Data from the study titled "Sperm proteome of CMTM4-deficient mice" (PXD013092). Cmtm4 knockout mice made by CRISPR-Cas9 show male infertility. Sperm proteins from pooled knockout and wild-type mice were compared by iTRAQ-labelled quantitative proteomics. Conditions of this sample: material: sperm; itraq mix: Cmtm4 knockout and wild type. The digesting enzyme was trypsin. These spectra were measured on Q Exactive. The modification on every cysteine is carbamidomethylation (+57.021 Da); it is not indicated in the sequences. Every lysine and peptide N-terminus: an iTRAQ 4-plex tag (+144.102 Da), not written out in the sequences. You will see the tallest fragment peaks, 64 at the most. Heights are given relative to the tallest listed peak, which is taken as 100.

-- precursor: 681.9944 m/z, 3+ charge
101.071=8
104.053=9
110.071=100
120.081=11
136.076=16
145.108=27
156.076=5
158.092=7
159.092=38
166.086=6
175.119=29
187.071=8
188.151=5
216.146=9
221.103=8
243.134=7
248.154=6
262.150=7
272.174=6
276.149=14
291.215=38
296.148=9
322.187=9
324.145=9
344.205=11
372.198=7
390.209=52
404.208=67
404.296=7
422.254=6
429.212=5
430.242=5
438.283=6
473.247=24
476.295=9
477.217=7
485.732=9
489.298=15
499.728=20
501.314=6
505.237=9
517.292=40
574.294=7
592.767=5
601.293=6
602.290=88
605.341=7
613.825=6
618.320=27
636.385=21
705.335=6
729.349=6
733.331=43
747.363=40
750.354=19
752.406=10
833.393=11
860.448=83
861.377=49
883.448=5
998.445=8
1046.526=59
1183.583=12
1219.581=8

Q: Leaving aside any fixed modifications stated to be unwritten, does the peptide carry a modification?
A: Modifications to report: none.

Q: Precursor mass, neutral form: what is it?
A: Multiplying (m/z − 1.00728) by 3 gives a neutral mass of 2042.961 Da.

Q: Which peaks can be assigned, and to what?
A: 175.12 is y1 +R | 262.15 is y2 +S | 390.21 is y3 +Q | 505.24 is y4 +D | 618.32 is y5 +L | 747.36 is y6 +E | 860.45 is y7 +L | 1046.53 is y8 +W | 1183.58 is y9 +H | 216.15 is b1 +A | 344.21 is b2 +Q | 473.25 is b3 +E | 602.29 is b4 +E | 733.33 is b5 +M | 998.45 is b7 +QH | 499.73 is b7^2 | 592.77 is b8^2 +W | 158.09 is y1-17 | 372.20 is y3-18 | 601.29 is y5-17 | 729.35 is y6-18 | 188.15 is a1 | 574.29 is a4 | 705.34 is a5 | 243.13 is internal LE | 296.15 is internal HW-28 | 324.15 is internal HW | 429.21 is internal WLE | 101.07 is Q immonium | 104.05 is M immonium | 110.07 is H immonium | 159.09 is W immonium | 145.11 is tag ion

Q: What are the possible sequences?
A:
1. AQEEMQHWLELDQSR [0.99]

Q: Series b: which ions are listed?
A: b1, b2, b3, b4, b5, b7 and b8.